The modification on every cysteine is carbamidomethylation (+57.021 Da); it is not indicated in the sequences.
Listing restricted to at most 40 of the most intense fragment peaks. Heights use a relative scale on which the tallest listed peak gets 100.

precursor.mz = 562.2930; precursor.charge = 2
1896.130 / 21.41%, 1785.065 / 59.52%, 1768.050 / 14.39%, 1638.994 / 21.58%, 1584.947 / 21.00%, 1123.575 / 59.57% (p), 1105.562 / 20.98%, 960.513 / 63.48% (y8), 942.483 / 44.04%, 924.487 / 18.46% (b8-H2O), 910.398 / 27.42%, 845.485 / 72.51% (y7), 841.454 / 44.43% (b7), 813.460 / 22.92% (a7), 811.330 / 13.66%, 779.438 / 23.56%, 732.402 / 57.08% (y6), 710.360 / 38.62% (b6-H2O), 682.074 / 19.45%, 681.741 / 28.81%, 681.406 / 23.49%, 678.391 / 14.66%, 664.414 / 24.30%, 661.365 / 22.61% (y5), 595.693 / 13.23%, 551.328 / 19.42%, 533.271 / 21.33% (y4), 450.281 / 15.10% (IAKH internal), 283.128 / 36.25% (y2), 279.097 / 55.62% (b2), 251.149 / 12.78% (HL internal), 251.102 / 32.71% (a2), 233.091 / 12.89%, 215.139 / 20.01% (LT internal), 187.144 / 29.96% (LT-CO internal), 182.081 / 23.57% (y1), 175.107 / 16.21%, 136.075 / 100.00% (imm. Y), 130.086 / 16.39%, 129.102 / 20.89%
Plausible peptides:
  YDIAKHLTY: near certain
Molecular formula: C53H78N12O15
Calculated mass: 1122.5710 Da
Precursor mass error: +0.4 ppm
Intensity explained: 61%
Backbone bonds with an ion: 7 of 8

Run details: Recorded for this sample: organism: Homo sapiens infected with Mycobacterium bovis BCG; strain: THP-1; material: macrophage-like cells (PMA-differentiated); treatment: infection with BCG-GFP; extract: HLA class I-bound peptides (W6/32 immunoprecipitation); fraction: pooled odd HPLC fractions. The peptides were measured without protease digestion. For these measurements the instrument was Orbitrap Fusion Lumos.